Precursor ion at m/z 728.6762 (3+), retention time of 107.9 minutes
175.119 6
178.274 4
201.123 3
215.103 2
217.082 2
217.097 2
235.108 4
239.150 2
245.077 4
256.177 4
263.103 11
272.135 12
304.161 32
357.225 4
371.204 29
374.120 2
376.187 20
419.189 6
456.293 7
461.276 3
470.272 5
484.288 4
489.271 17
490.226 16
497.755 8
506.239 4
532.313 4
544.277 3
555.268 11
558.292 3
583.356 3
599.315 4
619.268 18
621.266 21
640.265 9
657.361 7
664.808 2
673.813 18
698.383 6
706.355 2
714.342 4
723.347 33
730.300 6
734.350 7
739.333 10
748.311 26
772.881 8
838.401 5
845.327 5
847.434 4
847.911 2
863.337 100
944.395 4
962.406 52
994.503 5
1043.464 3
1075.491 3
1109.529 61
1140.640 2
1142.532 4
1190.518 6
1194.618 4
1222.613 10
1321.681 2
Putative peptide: FDILC(triox)VVRDLVDEEADER
Confidence: probable
Chemical formula: C91H146N24O36S; Intensity explained: 86%; Bond coverage: 16 of 17; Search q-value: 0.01; Source protein: DNA replication licensing factor MCM2 (MCM2, P29469); Residues: 677-694; Order taken from the database: F1-D2
Fragment ions:
y(1): 175.119
int VD: 215.103
int DE-CO: 217.082
a(2): 235.108
int DE: 245.077
int VR: 256.177
b(2): 263.103
int RD: 272.135
y(2): 304.161
int VRD: 371.204
int DEE: 374.120
b(3): 376.187
y(3): 419.189
a(4): 461.276
int VVRD: 470.272
int VRDL: 484.288
b(4): 489.271
y(4): 490.226
b(8)++: 497.755
int C(triox)VVR: 506.239
b(9)++: 555.268
y(5): 619.268
b(5): 640.265
y(11)-H2O++: 664.808
y(11)++: 673.813
y(12)-H2O++: 714.342
y(12)++: 723.347
y(6)-H2O: 730.300
b(6): 739.333
y(6): 748.311
y(13)++: 772.881
b(7): 838.401
y(7)-H2O: 845.327
y(7): 863.337
y(8)-H2O: 944.395
y(8): 962.406
b(8): 994.503
y(9): 1075.491
b(9): 1109.529
y(10): 1190.518
a(10): 1194.618
b(10): 1222.613
b(11): 1321.681

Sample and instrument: The sample comes from Saccharomyces cerevisiae. Crosslinking mass spectrometry was used to check the 3D organisation of the phosphorylated MCM2-7 double hexamer bound to Sld3-Sld7, especially the flexible Sld3/7 regions, in support of cryo-EM models. A single BS3-crosslinked preparation was digested and fractionated by size exclusion chromatography, and each fraction was analysed by LC-MS/MS, with some fractions injected twice. Recorded for this sample: run type: fraction series; material: purified MCM2-7 double hexamer-Sld3/Sld7 protein complex; treatment: BS3 crosslinking; dose: 5 mM BS3; extract: tryptic peptides, size exclusion enriched crosslinked peptides; fraction: SEC fraction 8. The sample was digested using trypsin. The mass spectrometer was Orbitrap Fusion Lumos.